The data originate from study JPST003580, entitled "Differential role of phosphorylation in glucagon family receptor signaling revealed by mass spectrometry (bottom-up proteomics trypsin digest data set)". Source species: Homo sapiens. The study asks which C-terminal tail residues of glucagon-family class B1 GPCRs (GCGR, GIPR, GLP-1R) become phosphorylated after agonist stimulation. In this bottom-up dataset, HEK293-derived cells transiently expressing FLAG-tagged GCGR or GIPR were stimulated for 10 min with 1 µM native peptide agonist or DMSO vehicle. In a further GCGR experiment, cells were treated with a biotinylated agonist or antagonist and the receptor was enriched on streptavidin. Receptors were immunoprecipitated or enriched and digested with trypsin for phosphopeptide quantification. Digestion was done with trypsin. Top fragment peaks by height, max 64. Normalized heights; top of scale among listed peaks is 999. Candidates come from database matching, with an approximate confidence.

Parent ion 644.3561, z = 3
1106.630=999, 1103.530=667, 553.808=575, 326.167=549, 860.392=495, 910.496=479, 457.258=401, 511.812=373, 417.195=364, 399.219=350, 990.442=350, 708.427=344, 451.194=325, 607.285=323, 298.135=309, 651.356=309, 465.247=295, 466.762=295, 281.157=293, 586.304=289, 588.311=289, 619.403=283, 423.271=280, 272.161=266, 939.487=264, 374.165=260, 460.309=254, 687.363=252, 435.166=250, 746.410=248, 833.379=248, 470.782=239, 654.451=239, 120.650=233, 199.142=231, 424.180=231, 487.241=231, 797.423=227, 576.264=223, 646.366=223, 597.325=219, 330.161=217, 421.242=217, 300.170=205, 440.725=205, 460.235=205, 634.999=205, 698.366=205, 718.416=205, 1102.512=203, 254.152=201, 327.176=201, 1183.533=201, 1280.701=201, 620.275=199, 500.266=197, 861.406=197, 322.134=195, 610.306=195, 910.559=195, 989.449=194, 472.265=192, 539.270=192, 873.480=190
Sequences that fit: {"[Carbamidomethyl]-LTEVPVEPVLTVHPESK": "40%"}
Observed mass: 1930.046 Da
Peak labels:
1106.630=999 y10, 1103.530=667 n/a, 553.808=575 y10²⁺, 326.167=549 n/a, 860.392=495 n/a, 910.496=479 y8, 457.258=401 n/a, 511.812=373 n/a, 417.195=364 n/a, 399.219=350 y7²⁺, 990.442=350 n/a, 708.427=344 n/a, 451.194=325 internal HPES, 607.285=323 n/a, 298.135=309 n/a, 651.356=309 n/a, 465.247=295 n/a, 466.762=295 n/a, 281.157=293 n/a, 586.304=289 n/a, 588.311=289 n/a, 619.403=283 n/a, 423.271=280 n/a, 272.161=266 b2, 939.487=264 n/a, 374.165=260 n/a, 460.309=254 n/a, 687.363=252 n/a, 435.166=250 n/a, 746.410=248 n/a, 833.379=248 n/a, 470.782=239 n/a, 654.451=239 n/a, 120.650=233 n/a, 199.142=231 n/a, 424.180=231 n/a, 487.241=231 n/a, 797.423=227 y7, 576.264=223 n/a, 646.366=223 n/a, 597.325=219 b5, 330.161=217 n/a, 421.242=217 n/a, 300.170=205 n/a, 440.725=205 n/a, 460.235=205 y4, 634.999=205 n/a, 698.366=205 n/a, 718.416=205 n/a, 1102.512=203 n/a, 254.152=201 b2-H2O, 327.176=201 n/a, 1183.533=201 n/a, 1280.701=201 n/a, 620.275=199 n/a, 500.266=197 b4, 861.406=197 n/a, 322.134=195 n/a, 610.306=195 n/a, 910.559=195 n/a, 989.449=194 n/a, 472.265=192 n/a, 539.270=192 n/a, 873.480=190 n/a